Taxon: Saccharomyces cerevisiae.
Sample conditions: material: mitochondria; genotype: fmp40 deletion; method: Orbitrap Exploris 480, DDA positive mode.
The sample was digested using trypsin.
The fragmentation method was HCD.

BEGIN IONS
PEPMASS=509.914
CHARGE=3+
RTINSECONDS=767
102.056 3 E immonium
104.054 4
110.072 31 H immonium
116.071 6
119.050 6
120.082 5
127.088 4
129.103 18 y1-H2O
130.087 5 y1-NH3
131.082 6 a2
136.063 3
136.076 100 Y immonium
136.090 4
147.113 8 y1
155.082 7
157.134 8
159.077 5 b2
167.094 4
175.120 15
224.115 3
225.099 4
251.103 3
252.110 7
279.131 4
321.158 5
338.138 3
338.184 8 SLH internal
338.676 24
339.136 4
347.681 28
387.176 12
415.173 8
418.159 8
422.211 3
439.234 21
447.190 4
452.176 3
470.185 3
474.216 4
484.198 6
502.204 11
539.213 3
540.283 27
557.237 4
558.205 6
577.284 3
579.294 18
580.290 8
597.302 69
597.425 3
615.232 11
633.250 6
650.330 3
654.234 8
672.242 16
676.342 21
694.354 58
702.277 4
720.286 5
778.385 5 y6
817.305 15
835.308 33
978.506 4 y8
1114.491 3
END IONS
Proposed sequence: ASNNYSLHDIHEK 90%
Mods: none | Explained intensity: 26% | From protein: Intermediate cleaving peptidase 55 (ICP55, P40051) | Stretches of unproven order: A1-S2, N3-Y5, S6-L7, H8-E12